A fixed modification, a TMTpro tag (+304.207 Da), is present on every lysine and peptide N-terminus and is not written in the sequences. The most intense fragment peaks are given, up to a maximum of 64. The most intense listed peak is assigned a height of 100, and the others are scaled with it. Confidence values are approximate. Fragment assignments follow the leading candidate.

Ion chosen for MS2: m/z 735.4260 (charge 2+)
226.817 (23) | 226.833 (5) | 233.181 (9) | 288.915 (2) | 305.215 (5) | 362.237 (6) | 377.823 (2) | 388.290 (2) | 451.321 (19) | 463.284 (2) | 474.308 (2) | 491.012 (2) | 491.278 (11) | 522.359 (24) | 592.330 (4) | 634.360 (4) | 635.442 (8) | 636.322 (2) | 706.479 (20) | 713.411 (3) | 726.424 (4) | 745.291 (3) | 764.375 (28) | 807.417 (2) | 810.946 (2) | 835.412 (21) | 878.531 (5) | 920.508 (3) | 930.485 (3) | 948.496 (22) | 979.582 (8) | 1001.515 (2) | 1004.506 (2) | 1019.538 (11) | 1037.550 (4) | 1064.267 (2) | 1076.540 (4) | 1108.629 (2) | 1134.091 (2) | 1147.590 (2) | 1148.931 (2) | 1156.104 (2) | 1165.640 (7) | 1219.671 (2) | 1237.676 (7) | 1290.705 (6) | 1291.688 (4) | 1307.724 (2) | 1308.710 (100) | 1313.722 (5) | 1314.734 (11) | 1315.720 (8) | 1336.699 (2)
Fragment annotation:
451.321 → y1
522.359 → y2
635.442 → y3
706.479 → y4
878.531 → y6
979.582 → y7
1108.629 → y8
362.237 → b1
491.278 → b2
592.330 → b3
764.375 → b5
835.412 → b6
948.496 → b7
1019.538 → b8
930.485 → b7-18
1001.515 → b8-18
463.284 → a2
807.417 → a6
920.508 → a7
726.424 → prec-18^2
305.215 → whole tag
Matches:
  GETGDAIAK | 0.99
Elemental formula: C51[13C]14H110N12[15N]4O21; Precursor error: -0.5 ppm; Matched intensity: 47%; Backbone bonds with an ion: 7 of 8; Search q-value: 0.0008; Termini: one end was not made by the enzyme; Order not fixed by the main ion series: G4-D5

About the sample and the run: The digest was prepared with trypsin. Instrument: Orbitrap Fusion Lumos.